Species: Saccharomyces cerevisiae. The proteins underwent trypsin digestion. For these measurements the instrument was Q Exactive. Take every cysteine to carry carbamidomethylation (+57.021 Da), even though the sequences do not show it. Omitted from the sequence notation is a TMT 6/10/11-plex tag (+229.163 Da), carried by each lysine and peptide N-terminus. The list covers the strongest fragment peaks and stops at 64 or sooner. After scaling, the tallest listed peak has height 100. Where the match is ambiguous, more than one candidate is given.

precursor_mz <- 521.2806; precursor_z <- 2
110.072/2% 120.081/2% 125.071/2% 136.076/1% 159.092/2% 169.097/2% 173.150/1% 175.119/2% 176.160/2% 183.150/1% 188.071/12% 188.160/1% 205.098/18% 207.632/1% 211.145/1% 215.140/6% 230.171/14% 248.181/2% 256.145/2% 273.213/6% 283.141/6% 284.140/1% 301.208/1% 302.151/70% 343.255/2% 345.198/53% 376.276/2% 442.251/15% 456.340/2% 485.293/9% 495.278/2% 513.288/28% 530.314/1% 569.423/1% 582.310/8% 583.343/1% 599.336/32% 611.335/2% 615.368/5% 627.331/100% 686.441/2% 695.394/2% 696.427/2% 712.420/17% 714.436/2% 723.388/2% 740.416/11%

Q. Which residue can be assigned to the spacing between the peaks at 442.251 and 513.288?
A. The separation is 71.037, consistent with alanine (A) at residue mass 71.037.

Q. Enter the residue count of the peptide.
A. 7 residues in total.

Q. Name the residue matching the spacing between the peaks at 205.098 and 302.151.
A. Gap: 97.053 | Match: proline (P) | Residue mass: 97.053

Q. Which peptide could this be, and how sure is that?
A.
* DPANLPW | 0.99

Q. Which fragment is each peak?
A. 159.092 -> W immonium, 169.097 -> internal-PA, 183.150 -> internal-LP-CO, 205.098 -> y1, 211.145 -> internal-LP, 230.171 -> cleaved tag, 283.141 -> internal-PAN, 284.140 -> y2-H2O, 302.151 -> y2, 345.198 -> b1, 442.251 -> b2, 485.293 -> a3, 495.278 -> b3-H2O, 513.288 -> b3, 599.336 -> a4, 627.331 -> b4, 712.420 -> a5, 723.388 -> b5-NH3, 740.416 -> b5